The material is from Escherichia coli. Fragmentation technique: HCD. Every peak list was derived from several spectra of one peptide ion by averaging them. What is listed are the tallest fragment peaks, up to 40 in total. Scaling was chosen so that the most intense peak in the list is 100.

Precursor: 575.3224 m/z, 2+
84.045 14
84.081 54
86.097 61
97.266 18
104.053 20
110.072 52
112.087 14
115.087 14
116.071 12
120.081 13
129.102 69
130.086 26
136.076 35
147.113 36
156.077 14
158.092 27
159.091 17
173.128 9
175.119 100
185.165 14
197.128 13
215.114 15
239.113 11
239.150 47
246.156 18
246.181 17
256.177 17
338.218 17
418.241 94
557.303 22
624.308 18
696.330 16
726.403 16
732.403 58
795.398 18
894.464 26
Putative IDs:
- VRVVYDSVGR - firm, 99%
Modifications: none | Elemental formula: C50H84N16O15 | Theoretical neutral mass: 1148.6302 Da | Cleavages seen: 5 of 9 | Protein: Quinone oxidoreductase 1 (qorA, P28304) | Position in protein: 210-219 | Species: Escherichia coli
Interpreted peaks: {"175.119": "y1", "418.241": "y4", "696.330": "y6", "795.398": "y7", "894.464": "y8", "256.177": "b2", "732.403": "b6", "158.092": "y1-NH3", "215.114": "y2-NH3", "239.150": "b2-NH3", "338.218": "b3-NH3", "112.087": "imm R-NH3", "136.076": "imm Y"}